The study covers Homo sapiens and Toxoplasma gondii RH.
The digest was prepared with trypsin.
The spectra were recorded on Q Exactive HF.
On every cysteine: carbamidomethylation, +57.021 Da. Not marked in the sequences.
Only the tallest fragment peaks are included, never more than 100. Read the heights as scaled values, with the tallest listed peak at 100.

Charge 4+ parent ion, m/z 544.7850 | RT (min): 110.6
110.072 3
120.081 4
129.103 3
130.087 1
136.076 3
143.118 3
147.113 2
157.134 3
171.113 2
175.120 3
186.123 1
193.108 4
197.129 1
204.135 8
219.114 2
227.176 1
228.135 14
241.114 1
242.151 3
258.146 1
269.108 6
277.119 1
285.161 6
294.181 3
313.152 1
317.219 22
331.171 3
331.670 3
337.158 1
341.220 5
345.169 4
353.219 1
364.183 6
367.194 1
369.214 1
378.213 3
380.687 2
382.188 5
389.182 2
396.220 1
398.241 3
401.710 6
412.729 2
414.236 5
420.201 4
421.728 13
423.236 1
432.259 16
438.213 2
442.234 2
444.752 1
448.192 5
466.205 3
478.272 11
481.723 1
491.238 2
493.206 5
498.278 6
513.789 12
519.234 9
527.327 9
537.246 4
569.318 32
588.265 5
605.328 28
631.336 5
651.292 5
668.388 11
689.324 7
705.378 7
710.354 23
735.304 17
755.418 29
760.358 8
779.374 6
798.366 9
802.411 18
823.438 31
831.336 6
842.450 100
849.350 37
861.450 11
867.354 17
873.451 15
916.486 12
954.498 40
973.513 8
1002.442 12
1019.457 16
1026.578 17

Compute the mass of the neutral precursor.
A neutral mass of 2175.111 Da follows from (m/z − 1.00728) × 4.

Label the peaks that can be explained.
175.120 = y1 | 432.259 = y4 | 569.318 = y5 | 285.161 = y5 2+ | 668.388 = y6 | 755.418 = y7 | 378.213 = y7 2+ | 842.450 = y8 | 421.728 = y8 2+ | 478.272 = y9 2+ | 1026.578 = y10 | 513.789 = y10 2+ | 466.205 = b5 | 537.246 = b6 | 867.354 = b9 | 519.234 = b11 2+ | 412.729 = y8-H2O 2+ | 448.192 = b5-H2O | 735.304 = b8-H2O | 849.350 = b9-H2O | 481.723 = b10-H2O 2+ | 1019.457 = b11-H2O | 438.213 = a5 | 143.118 = LG-CO internal | 171.113 = LG internal | 228.135 = NL internal | 242.151 = GLA internal | 258.146 = SAV internal | 398.241 = NLGL internal | 110.072 = Imm-H

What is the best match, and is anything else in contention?
EAAGHASENLGLALSSVHSAVR, probability 99%